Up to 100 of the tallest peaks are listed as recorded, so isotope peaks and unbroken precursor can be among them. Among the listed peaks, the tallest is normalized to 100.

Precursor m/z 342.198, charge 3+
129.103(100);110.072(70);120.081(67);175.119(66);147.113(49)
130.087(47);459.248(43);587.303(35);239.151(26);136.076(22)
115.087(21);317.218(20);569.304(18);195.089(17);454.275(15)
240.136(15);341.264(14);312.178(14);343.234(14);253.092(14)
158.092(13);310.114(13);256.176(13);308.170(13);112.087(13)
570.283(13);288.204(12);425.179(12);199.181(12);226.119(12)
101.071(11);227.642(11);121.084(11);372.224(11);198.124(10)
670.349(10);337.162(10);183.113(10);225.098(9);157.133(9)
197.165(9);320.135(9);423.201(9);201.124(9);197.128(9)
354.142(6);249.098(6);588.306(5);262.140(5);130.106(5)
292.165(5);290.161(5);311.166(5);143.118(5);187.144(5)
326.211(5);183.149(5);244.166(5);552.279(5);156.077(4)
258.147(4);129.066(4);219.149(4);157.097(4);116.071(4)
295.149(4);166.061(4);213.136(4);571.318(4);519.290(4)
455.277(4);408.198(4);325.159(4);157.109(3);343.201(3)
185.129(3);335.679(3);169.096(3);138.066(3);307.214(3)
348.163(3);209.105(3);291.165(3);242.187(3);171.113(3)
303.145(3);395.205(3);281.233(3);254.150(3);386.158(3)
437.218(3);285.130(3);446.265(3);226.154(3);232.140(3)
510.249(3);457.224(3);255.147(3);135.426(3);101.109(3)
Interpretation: LGALSHEAVK
P(correct): 98%
Mods: none
Elemental formula: C45H77N13O14
Share of listed intensity explained: 28%
Cleavages seen: 6 of 9
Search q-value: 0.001
Source protein: 5-formyltetrahydrofolate cyclo-ligase (NCU06353, Q7S9V3)
Position in protein: 29-38
Residues whose order the peaks leave open: L1-G2, A3-L4, A8-V9
Matched peaks: 129.103 is y1-H2O, 110.072 is immonium H, 147.113 is y1, 130.087 is y1-NH3, 317.218 is y3, 670.349 is y6, 130.106 is y1-H2O 13C, 292.165 is y5^2+, 290.161 is b6^2+, 143.118 is a2, 335.679 is y6^2+, 171.113 is b2, 446.265 is y4

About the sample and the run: Organism: Neurospora crassa. Conditions of this sample: strain: FGSC 2489; genotype: wild type; medium: Vogel's salts, pre-grown on 2% sucrose; treatment: D-galacturonic acid + L-rhamnose; dose: 1 mM each; time: 2 minute. The proteins had been digested by trypsin. Recorded on Q Exactive.